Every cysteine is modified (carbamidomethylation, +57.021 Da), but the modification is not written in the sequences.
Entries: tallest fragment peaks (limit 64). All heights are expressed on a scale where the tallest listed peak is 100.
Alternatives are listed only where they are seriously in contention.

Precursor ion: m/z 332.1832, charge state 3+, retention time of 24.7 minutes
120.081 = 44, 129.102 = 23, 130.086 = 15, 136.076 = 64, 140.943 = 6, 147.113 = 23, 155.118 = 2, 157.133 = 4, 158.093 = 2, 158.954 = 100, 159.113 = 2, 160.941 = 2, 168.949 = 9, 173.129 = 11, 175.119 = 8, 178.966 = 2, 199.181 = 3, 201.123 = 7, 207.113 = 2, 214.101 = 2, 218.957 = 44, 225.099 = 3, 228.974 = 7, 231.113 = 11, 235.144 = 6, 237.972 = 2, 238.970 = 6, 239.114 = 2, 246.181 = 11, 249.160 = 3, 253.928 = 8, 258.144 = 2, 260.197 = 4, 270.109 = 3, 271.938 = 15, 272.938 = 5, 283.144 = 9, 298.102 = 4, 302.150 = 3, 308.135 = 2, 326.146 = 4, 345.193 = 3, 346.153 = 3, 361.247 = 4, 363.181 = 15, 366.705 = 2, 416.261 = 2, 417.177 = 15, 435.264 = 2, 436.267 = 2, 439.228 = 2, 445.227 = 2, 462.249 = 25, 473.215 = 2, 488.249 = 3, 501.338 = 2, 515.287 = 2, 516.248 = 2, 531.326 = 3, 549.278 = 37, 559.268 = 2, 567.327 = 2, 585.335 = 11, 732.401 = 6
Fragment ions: 120.081 is immonium F | 129.102 is y1-H2O | 130.086 is y1-NH3 | 136.076 is immonium Y | 147.113 is y1 | 235.144 is a2 | 260.197 is y2 | 308.135 is int SHT-H2O | 326.146 is int SHT | 361.247 is y3 | 366.705 is y6++ | 439.228 is y7-H2O++ | 473.215 is int FSHT | 567.327 is y5-H2O | 585.335 is y5 | 732.401 is y6
Sequences that fit: {"VYFSHTLK": 0.99}
Modifications: none; Precursor mass error: -0.6 ppm; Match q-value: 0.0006; Stretches of unproven order: V1-Y2, S4-H5

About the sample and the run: Experimental condition: organism: Metallosphaera javensis and Candidatus Micrarchaeota ARM-1; material: whole cells; treatment: co-culture with symbiont ARM-1. Proteolytic enzyme: trypsin. The measurements used Orbitrap Exploris 480 as the mass spectrometer and HCD for fragmentation.